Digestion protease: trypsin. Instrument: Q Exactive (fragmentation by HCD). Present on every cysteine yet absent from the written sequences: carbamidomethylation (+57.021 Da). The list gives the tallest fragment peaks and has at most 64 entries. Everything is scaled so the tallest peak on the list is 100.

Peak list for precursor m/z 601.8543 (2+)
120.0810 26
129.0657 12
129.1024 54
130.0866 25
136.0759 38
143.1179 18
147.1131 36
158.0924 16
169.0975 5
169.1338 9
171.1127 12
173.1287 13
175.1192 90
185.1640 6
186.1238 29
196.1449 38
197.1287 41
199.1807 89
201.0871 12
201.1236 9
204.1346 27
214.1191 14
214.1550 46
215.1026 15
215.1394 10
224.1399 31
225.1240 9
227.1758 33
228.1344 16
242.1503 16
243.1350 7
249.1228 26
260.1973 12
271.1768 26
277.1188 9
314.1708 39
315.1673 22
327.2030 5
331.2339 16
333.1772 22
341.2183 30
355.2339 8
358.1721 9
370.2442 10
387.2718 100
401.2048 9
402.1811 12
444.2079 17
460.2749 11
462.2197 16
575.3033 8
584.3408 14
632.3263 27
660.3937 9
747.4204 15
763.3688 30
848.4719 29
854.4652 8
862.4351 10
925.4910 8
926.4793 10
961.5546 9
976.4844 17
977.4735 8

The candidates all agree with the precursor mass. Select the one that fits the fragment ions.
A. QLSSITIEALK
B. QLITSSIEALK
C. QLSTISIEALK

Answer: B

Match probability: 99%
Fragment annotation:
147.1131,y1
260.1973,y2
331.2339,y3
460.2749,y4
660.3937,y6
747.4204,y7
848.4719,y8
961.5546,y9
242.1503,b2
355.2339,b3
129.1024,y1-H2O
130.0866,y1-NH3
224.1399,b2-H2O
225.1240,b2-NH3
854.4652,b8-H2O
925.4910,b9-H2O
926.4793,b9-NH3
214.1550,a2
314.1708,int. IEA
401.2048,int. SIEA